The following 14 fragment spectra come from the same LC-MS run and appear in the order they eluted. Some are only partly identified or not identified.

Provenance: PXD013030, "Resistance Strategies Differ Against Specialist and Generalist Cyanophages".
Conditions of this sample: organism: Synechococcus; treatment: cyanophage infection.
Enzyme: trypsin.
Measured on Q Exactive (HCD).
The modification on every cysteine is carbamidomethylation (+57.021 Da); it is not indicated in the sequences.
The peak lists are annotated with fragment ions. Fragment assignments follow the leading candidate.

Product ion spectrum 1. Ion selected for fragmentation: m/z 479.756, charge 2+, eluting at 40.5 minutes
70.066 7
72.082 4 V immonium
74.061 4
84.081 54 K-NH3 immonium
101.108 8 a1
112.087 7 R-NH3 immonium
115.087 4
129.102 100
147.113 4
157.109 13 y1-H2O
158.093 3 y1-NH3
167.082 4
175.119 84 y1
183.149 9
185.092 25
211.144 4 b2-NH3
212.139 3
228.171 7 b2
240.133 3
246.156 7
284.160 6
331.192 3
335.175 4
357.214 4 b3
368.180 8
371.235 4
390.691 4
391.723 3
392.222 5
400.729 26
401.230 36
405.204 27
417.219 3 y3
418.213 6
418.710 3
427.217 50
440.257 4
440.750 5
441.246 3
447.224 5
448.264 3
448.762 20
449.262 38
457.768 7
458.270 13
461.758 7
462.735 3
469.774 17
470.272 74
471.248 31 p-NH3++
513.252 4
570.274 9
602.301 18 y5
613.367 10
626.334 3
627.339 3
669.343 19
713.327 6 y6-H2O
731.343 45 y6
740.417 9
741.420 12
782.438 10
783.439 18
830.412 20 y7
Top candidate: KVEGQQNR
Est. probability: 0.99
Close rivals: nothing close
Chemical formula: C38H67N15O14

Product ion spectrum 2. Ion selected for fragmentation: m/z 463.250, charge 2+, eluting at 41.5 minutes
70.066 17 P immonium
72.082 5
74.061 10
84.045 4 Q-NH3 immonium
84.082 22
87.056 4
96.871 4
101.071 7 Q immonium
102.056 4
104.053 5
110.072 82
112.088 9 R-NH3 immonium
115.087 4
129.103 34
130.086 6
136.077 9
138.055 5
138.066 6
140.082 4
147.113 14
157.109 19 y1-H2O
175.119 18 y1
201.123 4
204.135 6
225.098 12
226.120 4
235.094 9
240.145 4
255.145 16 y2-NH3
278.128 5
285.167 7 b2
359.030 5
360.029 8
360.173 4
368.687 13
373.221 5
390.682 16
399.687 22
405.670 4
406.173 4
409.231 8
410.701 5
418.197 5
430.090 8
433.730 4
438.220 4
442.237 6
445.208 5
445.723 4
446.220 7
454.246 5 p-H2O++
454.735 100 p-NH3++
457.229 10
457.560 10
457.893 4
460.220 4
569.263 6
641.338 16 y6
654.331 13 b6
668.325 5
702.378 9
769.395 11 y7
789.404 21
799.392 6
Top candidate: RQPGSQPR
Est. probability: 0.90
Close rivals: nothing close
Chemical formula: C37H64N16O12

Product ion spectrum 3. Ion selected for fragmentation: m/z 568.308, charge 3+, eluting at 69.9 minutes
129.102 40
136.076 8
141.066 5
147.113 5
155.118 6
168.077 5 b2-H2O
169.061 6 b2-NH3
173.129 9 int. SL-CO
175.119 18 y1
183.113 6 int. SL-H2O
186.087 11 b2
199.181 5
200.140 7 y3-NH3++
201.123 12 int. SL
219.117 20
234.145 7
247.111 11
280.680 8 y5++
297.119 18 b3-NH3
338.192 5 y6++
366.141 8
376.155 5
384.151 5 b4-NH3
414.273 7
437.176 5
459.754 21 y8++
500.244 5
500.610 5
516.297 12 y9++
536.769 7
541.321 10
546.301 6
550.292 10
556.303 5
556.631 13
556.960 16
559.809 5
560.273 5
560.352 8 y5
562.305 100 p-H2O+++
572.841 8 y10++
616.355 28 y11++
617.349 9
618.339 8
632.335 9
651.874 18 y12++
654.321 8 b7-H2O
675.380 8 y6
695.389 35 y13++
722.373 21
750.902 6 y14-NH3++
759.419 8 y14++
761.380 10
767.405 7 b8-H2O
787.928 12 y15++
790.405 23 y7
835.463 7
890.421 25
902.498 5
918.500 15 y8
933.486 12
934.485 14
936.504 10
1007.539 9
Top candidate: QGQSASLIKDDGSIKR
Est. probability: 0.99
Close rivals: nothing close
Chemical formula: C70H123N23O26
Likely interfering peptide: M(ox)VEEAESLGR (2+, m/z 568.77): b2 247.111, b3 376.155, y6 632.335, y7 761.380, y8 890.421

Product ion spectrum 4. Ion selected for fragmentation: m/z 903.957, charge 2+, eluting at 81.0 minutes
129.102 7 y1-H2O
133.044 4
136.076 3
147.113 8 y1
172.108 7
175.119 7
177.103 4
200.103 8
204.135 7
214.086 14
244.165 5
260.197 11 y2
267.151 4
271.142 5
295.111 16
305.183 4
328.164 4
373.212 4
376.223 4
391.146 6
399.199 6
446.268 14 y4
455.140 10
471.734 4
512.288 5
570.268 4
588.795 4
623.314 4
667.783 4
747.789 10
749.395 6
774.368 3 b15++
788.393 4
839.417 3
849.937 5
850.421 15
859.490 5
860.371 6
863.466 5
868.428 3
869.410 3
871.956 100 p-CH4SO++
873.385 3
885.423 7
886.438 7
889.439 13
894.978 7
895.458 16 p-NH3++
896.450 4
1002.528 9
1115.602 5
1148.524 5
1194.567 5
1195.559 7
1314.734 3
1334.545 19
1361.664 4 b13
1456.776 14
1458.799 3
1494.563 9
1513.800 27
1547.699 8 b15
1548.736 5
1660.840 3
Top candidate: RVSLTAM(ox)SGQANEGELK
Est. probability: 0.60
Close rivals: none of these [0.40]

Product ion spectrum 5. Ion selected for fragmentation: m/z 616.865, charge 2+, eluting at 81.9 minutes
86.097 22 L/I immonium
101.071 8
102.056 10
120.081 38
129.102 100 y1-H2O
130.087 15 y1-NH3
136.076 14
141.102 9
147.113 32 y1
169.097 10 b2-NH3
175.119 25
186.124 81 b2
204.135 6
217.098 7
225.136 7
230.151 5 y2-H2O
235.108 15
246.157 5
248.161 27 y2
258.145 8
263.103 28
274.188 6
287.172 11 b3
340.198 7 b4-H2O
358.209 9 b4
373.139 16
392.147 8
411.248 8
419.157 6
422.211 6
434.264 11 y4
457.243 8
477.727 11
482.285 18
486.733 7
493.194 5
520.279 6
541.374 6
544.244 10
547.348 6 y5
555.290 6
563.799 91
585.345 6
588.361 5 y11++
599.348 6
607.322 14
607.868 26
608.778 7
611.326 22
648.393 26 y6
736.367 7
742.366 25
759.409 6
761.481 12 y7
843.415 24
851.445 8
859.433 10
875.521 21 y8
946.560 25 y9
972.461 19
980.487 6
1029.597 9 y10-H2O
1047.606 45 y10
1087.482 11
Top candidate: GKTANITLSVTK
Est. probability: 0.99
Close rivals: nothing close
Chemical formula: C53H97N15O18
Likely interfering peptide: FDETMEAHVR (2+, m/z 617.78): y1 175.119, b2 263.103, y2 274.188, b3 392.147, y3 411.248, y4 482.285, b4 493.194, y5 611.326, y6 742.366, y7 843.415, y8 972.461, y9 1087.482

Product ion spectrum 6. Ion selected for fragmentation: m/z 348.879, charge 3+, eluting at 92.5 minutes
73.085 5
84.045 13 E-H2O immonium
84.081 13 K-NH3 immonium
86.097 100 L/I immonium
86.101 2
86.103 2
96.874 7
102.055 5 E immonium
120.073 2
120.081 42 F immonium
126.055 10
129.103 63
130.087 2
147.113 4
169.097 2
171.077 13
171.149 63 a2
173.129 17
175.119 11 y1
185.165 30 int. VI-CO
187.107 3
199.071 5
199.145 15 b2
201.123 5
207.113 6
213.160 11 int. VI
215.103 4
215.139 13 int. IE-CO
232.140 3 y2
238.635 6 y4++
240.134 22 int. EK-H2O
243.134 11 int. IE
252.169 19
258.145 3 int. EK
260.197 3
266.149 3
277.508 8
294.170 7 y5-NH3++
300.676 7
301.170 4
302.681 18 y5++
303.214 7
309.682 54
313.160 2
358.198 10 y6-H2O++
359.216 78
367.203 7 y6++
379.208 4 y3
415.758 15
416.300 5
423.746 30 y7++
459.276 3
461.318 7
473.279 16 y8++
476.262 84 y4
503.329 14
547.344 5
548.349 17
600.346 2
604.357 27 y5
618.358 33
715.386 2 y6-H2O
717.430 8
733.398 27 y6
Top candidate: VVIEKPFGR
Est. probability: 0.99
Close rivals: nothing close
Chemical formula: C49H81N13O12
Likely interfering peptide: ESLVDSIKR (3+, m/z 349.53): y2 303.214, y3 416.300, y4 503.329, y5 618.358, y6 717.430

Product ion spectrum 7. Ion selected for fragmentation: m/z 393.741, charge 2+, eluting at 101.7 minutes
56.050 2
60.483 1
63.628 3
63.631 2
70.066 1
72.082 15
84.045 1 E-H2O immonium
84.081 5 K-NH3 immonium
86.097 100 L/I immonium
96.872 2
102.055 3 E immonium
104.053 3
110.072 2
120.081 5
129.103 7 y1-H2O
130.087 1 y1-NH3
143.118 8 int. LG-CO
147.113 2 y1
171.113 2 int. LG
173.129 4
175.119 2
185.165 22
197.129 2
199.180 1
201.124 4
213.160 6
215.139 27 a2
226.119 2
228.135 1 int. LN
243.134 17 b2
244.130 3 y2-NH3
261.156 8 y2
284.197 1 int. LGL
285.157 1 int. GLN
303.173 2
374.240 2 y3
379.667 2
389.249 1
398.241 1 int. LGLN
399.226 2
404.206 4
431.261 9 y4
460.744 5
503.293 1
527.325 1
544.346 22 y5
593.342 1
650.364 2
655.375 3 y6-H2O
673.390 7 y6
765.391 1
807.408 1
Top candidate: LELGLNK
Est. probability: 0.99
Close rivals: nothing close
Chemical formula: C35H63N9O11

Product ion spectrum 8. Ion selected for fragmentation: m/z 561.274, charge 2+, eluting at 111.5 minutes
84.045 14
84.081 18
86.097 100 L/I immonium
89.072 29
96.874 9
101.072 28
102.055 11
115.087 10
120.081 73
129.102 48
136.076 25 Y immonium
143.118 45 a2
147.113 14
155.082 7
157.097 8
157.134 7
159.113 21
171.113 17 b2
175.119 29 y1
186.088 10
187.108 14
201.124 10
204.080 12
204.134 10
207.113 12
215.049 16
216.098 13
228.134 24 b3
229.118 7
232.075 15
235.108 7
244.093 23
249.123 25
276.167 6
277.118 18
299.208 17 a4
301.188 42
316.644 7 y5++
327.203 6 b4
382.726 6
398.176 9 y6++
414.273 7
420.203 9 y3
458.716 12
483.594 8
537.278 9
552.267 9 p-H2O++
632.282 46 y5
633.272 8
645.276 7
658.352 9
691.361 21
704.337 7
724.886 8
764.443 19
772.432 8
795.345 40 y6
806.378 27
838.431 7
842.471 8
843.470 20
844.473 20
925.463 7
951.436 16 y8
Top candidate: GLGVYPDNMR
Est. probability: 0.99
Close rivals: nothing close
Chemical formula: C48H76N14O15S

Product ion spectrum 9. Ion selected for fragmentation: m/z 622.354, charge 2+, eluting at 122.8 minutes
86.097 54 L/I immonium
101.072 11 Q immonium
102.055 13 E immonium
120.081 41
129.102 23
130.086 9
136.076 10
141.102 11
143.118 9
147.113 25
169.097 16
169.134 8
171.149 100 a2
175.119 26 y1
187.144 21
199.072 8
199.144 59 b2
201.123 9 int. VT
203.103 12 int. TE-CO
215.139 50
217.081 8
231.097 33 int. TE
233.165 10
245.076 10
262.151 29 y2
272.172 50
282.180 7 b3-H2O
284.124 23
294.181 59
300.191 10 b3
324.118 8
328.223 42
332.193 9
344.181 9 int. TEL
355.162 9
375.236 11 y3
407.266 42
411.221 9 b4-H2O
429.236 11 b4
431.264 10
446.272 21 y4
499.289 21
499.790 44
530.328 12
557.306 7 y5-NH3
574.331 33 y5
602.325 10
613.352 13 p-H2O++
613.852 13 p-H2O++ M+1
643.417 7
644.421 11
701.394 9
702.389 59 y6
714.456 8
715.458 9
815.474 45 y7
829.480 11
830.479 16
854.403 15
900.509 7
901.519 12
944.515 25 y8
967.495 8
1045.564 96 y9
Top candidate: VVTELQQAISR
Est. probability: 0.99
Close rivals: nothing close
Chemical formula: C53H94N16O18

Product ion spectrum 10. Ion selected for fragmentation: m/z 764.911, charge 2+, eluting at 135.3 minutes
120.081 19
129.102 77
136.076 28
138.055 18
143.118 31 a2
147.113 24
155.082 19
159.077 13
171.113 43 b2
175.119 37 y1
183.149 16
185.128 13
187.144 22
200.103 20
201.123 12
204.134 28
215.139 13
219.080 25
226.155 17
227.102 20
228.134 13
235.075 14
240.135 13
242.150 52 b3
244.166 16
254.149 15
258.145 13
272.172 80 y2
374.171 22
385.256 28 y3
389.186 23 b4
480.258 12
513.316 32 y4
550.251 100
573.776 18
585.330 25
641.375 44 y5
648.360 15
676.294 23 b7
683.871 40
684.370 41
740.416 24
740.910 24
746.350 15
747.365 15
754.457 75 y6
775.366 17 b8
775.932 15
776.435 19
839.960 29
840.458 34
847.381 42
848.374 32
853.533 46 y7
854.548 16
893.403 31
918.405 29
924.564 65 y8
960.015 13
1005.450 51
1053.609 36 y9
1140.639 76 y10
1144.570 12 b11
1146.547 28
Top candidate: VAAM(ox)SEAVLQQLPR
Est. probability: 0.99
Close rivals: nothing close
Chemical formula: C65H113N19O21S

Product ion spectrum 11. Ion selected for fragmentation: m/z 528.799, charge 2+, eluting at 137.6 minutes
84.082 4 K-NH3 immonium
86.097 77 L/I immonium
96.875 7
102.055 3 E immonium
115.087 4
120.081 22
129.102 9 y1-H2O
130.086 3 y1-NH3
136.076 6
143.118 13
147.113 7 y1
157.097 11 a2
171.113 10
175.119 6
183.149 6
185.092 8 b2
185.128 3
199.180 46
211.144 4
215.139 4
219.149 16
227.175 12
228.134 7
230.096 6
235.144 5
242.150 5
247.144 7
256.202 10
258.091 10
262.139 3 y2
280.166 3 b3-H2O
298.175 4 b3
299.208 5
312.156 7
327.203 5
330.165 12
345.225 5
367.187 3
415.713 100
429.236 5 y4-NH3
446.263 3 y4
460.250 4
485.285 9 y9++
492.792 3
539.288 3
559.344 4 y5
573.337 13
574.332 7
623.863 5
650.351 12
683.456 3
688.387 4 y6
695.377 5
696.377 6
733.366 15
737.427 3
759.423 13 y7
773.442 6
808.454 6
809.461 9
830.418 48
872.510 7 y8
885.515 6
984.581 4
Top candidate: SPLAELAIDK
Est. probability: 0.99
Close rivals: nothing close
Chemical formula: C47H81N11O16
Likely interfering peptide: LIPCLDVAR (2+, m/z 528.80): y1 175.119, b2 227.175, y3 345.225, y4 460.250, y5 573.337, y6 733.366, y7 830.418

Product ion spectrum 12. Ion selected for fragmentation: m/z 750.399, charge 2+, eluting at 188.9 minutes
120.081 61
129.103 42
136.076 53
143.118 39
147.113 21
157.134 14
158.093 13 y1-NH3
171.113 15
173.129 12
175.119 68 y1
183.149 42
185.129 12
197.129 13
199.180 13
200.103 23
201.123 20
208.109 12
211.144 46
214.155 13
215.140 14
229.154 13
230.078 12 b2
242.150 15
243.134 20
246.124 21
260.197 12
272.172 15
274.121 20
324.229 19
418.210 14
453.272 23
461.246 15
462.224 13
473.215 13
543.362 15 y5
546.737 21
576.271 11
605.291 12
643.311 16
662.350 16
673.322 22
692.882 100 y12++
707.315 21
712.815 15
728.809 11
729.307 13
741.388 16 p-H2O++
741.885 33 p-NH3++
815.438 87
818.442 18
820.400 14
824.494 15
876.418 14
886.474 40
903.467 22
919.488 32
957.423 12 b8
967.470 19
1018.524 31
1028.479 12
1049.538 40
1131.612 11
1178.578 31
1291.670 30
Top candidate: DNVRDEVEALLAR
Est. probability: 0.90
Close rivals: nothing close
Chemical formula: C62H106N20O23

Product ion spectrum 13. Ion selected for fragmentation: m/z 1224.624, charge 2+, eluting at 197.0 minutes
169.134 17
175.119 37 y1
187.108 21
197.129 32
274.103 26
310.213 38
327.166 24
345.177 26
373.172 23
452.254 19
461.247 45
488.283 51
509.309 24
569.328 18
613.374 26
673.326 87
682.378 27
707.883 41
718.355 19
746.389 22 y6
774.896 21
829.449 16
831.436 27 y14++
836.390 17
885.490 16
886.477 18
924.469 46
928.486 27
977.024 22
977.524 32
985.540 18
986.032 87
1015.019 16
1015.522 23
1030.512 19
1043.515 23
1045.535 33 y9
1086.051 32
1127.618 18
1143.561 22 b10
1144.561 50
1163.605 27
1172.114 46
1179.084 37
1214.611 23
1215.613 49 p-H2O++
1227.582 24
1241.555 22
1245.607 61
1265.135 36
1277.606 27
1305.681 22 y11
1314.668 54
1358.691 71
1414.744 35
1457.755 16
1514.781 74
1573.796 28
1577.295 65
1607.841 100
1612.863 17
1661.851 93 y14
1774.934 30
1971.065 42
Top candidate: ETGEIKEQEVFIGELPLMTER
Est. probability: 0.90
Close rivals: nothing close
Chemical formula: C107H174N26O37S

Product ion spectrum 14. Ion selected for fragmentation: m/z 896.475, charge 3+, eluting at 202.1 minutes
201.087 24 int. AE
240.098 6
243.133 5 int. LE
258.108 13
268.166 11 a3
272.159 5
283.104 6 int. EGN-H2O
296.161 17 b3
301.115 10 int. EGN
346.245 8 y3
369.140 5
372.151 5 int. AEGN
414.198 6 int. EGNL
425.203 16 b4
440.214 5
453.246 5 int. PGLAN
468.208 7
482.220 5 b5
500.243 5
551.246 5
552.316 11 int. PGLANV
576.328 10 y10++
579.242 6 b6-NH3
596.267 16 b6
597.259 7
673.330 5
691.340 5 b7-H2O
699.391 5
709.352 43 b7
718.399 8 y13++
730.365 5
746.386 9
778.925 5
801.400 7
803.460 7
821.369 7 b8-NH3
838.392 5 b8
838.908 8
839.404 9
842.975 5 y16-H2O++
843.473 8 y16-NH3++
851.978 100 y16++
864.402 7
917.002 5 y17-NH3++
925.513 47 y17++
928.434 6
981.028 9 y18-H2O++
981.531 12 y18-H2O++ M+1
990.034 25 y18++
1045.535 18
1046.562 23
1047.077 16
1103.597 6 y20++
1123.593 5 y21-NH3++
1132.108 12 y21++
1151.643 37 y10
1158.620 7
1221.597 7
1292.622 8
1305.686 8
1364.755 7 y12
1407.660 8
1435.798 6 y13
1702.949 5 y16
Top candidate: (pyro)-QLAEGNLEFPGLANVPTHLELDKAK
Est. probability: 0.99
Close rivals: nothing close
Chemical formula: C121H191N31O38
Likely interfering peptide: EQEVFIGELPLMTER (2+, m/z 895.96): b2 258.108, y6 746.386, y9 1045.535, y10 1158.620, y11 1305.686